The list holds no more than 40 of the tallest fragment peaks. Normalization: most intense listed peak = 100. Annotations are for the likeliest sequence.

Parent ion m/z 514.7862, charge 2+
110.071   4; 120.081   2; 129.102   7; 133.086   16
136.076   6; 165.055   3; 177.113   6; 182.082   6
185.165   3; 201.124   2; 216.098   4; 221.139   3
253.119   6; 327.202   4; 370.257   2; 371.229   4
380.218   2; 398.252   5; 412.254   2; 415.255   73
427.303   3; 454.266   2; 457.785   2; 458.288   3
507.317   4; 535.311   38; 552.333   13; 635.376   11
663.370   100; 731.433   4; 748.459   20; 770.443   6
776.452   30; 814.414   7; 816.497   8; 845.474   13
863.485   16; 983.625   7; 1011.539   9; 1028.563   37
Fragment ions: 110.071 H immonium | 120.081 F immonium | 201.124 int. IS | 253.119 y2 | 370.257 a4 | 380.218 b7-NH3²⁺ | 398.252 b4 | 507.317 a5 | 535.311 b5 | 635.376 a6 | 663.370 b6 | 748.459 a7 | 776.452 b7 | 845.474 b8-H2O | 863.485 b8 | 1028.563 parent
Hits:
- RAAVHQISF (prob. 99%)
Calculated monoisotopic mass: 1027.5563 Da
Matched intensity: 60%
Bonds covered: 5 of 8
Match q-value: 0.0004
Order taken from the database: R1-V4

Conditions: Organism of origin: Homo sapiens. The spectra come from peptides that were not subjected to protease digestion. Instrument | Orbitrap Ascend.